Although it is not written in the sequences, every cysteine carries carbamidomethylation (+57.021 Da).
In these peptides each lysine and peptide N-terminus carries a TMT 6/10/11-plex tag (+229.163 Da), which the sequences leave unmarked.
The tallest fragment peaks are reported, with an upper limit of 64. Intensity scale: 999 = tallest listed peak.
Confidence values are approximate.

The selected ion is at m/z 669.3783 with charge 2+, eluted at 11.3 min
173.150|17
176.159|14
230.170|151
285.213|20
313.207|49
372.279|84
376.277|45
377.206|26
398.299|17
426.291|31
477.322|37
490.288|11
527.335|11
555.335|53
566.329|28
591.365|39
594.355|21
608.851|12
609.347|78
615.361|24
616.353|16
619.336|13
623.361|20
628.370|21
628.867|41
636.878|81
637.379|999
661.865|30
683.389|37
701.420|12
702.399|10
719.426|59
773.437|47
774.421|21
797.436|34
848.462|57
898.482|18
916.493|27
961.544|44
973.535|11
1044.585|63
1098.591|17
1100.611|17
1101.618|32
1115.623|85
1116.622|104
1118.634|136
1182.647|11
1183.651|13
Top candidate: M[Oxidation]IEQNTK - highly likely, 90%
PTMs: oxidation on M1; Molecular formula: C51[13C]8H102N12[15N]2O18S; Cleavages seen: 6 of 6; From protein: Alpha-1-antitrypsin (SERPINA1, P01009); Measured neutral mass: 1336.742 Da; Residues the ladder does not order: none
Marked peaks: 230.170 cleaved tag, 376.277 y1, 377.206 b1, 426.291 b2-64, 477.322 y2, 490.288 b2, 555.335 b3-64, 591.365 y3, 619.336 b3, 637.379 prec-64(2+), 683.389 b4-64, 701.420 y4-18, 702.399 y4-17, 719.426 y4, 797.436 b5-64, 848.462 y5, 898.482 b6-64, 961.544 y6

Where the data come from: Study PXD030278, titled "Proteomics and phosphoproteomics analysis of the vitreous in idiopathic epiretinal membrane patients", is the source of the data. The sample is from Homo sapiens. Protein cleavage by trypsin. How were the spectra acquired? On Orbitrap Exploris 480, using HCD.